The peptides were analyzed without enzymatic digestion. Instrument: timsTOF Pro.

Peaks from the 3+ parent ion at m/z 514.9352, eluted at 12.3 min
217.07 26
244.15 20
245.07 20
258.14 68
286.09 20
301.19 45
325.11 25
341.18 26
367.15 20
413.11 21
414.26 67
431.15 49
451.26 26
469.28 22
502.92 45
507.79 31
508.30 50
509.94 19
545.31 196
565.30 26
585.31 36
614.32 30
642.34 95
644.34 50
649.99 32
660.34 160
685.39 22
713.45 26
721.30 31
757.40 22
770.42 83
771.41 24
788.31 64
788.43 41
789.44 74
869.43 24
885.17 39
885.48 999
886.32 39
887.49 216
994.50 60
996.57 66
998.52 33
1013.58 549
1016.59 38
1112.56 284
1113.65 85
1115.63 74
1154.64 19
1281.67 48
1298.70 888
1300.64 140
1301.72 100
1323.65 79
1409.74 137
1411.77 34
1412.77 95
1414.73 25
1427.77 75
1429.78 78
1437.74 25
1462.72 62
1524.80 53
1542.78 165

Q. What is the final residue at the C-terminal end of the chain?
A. It is lysine (K).

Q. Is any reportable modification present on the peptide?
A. No modifications to list.

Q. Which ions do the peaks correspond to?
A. y3 = 301.19, y4 = 414.26, y5 = 545.31, y6 = 660.34, y7 = 788.43, y8 = 885.48, y9 = 1013.58, y11 = 1298.70, y12 = 1427.77, y7-H2O = 770.42, y7-NH3 = 771.41, y12-H2O = 1409.74, p = 1542.78, PKD internal = 341.18, KPKD internal = 469.28

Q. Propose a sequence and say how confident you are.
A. DEWVKPKDMLGPK
Confidence in the match: 99%